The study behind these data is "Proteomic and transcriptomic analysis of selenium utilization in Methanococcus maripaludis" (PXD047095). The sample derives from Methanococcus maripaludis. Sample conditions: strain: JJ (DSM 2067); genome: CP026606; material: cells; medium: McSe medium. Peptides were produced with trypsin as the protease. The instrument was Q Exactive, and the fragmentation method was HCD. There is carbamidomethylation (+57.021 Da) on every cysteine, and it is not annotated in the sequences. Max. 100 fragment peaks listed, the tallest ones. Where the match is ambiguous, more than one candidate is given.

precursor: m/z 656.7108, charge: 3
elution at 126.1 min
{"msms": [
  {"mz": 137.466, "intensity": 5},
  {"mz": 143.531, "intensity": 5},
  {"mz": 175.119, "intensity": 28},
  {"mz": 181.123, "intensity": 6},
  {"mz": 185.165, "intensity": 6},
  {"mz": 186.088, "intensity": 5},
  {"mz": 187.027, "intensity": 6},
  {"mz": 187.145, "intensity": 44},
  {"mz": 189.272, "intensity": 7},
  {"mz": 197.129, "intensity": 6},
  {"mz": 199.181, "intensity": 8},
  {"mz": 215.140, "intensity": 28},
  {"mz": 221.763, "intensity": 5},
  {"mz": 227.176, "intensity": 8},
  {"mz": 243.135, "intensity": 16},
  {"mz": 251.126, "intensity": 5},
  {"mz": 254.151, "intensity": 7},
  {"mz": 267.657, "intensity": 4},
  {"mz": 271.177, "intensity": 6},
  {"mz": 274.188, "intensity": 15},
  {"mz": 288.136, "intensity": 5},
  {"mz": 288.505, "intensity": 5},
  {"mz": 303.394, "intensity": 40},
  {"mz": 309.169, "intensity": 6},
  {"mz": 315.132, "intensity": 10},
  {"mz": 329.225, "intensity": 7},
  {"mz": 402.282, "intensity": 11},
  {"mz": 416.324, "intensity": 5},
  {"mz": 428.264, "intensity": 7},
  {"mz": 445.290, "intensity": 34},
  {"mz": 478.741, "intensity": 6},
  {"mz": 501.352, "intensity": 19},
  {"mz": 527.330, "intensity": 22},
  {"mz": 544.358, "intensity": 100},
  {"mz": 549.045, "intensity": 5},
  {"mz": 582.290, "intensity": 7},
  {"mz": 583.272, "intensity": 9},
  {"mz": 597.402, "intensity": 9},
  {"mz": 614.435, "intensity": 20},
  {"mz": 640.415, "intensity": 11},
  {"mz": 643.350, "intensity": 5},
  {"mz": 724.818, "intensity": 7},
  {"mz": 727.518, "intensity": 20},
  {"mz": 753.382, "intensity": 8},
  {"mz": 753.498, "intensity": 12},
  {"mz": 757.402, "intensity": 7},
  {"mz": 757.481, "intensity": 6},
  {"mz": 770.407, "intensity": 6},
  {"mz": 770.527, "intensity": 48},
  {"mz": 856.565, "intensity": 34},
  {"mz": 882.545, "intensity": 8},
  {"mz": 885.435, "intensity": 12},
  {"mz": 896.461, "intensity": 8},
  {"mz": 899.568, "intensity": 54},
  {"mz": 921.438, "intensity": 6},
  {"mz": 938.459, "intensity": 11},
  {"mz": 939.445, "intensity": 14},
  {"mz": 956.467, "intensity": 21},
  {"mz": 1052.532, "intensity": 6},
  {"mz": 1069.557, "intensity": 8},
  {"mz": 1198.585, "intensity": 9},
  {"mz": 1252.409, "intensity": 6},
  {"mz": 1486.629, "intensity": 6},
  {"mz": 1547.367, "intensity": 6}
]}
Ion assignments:
y1: 175.119
y2: 274.188
y3: 445.290
y4: 544.358
y5^2+: 329.225
y6: 770.527
y7: 899.568
b2: 215.140
b8: 770.407
b9: 885.435
b10: 956.467
b11: 1069.557
y3-NH3: 428.264
y4-NH3: 527.330
y5-NH3: 640.415
y6-NH3: 753.498
y7-NH3: 882.545
b2-H2O: 197.129
b6-H2O: 582.290
b6-NH3: 583.272
b8-NH3: 753.382
b10-H2O: 938.459
b10-NH3: 939.445
b11-NH3: 1052.532
a2: 187.145
int. NA: 186.088
int. IL-CO: 199.181
int. IL: 227.176
int. IE: 243.135
int. VK(carb): 271.177
int. AEN: 315.132
Likeliest peptide: TLAENAGLDAIEILVK(carb)VR - 0.90
Elemental formula: C86H150N24O28
Error: +2.8 ppm
Bond coverage: 11 of 17
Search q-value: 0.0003
Neutral mass: 1967.111 Da
Stretches of unproven order: T1-L2, A3-L8